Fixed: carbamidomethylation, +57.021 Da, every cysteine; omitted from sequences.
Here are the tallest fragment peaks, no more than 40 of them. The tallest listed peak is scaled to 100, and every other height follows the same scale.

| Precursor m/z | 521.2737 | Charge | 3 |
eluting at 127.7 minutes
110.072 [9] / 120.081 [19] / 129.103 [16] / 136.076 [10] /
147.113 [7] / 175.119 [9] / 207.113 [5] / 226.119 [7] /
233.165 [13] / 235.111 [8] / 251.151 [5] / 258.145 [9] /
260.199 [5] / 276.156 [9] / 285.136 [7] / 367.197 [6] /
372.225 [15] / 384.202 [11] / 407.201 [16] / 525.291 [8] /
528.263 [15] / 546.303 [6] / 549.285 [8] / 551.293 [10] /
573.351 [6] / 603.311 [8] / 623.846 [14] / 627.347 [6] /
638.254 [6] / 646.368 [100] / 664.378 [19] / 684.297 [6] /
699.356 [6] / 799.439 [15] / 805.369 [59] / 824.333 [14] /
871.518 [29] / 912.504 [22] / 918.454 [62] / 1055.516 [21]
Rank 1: LFVFHLSDSGSPQK (confidence 90%)
Precursor mass error: +3.6 ppm; Share of listed intensity explained: 42%; Bond coverage: 6 of 13; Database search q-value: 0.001; Protein: WD domain, G-beta repeat-containing protein (BN1205_023260, B6KJT5); Order taken from the database: L1-F4, S7-D8, S9-S11, P12-Q13
Interpreted peaks: 110.072 H immonium, 120.081 F immonium, 129.103 y1-H2O, 147.113 y1, 233.165 a2, 258.145 y2-NH3, 372.225 y3, 384.202 int. VFH, 528.263 y10^2, 603.311 y6, 805.369 y8, 918.454 y9, 1055.516 y10

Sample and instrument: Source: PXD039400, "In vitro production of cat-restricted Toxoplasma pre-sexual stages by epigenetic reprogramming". Species listed for the study: Homo sapiens and Toxoplasma gondii RH. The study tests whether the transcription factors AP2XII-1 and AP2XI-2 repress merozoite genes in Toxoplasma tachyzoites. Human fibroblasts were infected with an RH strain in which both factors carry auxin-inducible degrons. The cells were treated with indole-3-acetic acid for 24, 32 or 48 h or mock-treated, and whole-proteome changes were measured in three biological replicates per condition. The sample: strain: RH AP2XII-1 mAID / AP2XI-2 mAID; material: infected human foreskin fibroblast cells; genotype: AP2XII-1 and AP2XI-2 conditional double knockdown (auxin-inducible degron); treatment: indole-3-acetic acid (AP2 depletion); time: 48 h; medium: DMEM with 10% fetal bovine serum. Peptides were generated by digestion with trypsin. Spectra were acquired on Q Exactive HF.